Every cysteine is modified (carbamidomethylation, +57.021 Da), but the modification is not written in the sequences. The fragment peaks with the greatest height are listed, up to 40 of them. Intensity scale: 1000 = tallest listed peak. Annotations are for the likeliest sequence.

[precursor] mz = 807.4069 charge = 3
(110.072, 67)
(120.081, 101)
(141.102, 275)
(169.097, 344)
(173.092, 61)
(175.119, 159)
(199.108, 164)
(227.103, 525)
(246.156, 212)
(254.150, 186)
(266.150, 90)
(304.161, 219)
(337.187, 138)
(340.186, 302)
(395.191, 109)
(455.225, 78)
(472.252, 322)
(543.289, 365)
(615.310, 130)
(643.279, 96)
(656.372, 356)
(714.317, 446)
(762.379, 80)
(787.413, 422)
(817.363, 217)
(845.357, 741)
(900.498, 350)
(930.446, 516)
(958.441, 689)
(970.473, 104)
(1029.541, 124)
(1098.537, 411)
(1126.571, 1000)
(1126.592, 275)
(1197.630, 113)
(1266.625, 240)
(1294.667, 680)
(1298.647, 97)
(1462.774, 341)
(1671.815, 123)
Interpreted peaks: {"y1": 175.119, "y2": 246.156, "y4": 472.252, "y5": 543.289, "y6": 656.372, "y7": 787.413, "y8": 900.498, "y9": 1029.541, "y10": 1126.592, "y11": 1197.630, "y14": 1462.774, "b7": 643.279, "b8": 714.317, "b9": 845.357, "b10": 958.441, "y4-NH3": 455.225, "a9": 817.363, "a10": 930.446, "int. PA-CO": 141.102, "int. PA": 169.097, "int. PE-CO": 199.108, "int. PE": 227.103, "int. PAP": 266.150, "int. PAPA": 337.187, "int. PEI": 340.186, "int. PAPE": 395.191}
Sequences that fit:
  RGGGEEGAMLPAPAPEIMLAPEAR - 0.99
Monoisotopic mass: 2419.1988 Da; Intensity explained: 69%; Order not shown by the fragments: R1-G7, P11-P13, P21-E22

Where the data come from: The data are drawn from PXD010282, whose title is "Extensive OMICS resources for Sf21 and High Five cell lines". Species in the dataset: Spodoptera frugiperda and Trichoplusia ni. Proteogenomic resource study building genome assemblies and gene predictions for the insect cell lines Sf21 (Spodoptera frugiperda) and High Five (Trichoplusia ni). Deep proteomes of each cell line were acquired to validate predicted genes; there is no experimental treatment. Conditions of this sample: strain: Sf21; material: cells; extract: tryptic peptides, high pH reversed-phase prefractionated; method: MaxQuant Andromeda peak list, HCD FTMS. Protein cleavage by trypsin. Peaks come from MaxQuant's processed lists, in which most multiply charged fragments are given as 1+.